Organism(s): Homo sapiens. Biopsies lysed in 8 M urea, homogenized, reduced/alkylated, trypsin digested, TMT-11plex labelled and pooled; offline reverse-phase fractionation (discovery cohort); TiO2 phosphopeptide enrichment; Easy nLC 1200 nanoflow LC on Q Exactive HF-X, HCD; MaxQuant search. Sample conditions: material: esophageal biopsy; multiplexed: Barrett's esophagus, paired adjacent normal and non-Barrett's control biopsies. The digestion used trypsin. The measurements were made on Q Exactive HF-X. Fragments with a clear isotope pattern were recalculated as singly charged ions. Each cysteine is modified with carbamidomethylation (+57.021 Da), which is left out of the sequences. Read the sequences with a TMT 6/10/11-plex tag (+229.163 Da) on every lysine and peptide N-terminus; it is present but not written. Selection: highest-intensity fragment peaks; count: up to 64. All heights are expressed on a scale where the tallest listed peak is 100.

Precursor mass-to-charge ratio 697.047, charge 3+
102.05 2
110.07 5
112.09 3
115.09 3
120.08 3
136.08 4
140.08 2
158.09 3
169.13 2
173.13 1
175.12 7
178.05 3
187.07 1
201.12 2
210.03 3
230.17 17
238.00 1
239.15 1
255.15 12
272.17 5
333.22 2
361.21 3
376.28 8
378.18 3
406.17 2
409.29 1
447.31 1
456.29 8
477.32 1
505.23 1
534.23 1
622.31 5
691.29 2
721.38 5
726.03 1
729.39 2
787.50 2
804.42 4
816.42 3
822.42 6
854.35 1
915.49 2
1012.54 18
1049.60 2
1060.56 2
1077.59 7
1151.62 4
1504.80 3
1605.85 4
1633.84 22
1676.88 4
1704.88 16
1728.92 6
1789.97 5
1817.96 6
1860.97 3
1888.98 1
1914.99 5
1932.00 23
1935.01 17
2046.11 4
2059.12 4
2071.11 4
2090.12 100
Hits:
#1 MSSSVTVRPVSSGEALPR (confidence 99%)
Mods: only the fixed ones
Chemical formula: C85[13C]4H154N25[15N]O29S
Bond coverage: 13 of 17
Protein: Beta/gamma crystallin domain-containing protein 2 (CRYBG2, Q8N1P7)
Species: Homo sapiens
Order not fixed by the main ion series: V7-R8, S12-G13
Fragment assignments:
102.05: immonium E
112.09: immonium R-NH3
158.09: y1-NH3
175.12: y1
230.17: tag ion
255.15: y2-NH3
272.17: y2
333.22: a1
361.21: b1
456.29: y4
622.31: b4
721.38: b5
729.39: y7
804.42: b6-H2O
816.42: y8
822.42: b6
915.49: y9
1012.54: y10
1049.60: a8
1060.56: b8-NH3
1077.59: b8
1151.62: y11-NH3
1504.80: b13
1605.85: a14
1633.84: b14
1676.88: a15
1704.88: b15
1728.92: y17
1789.97: a16
1817.96: b16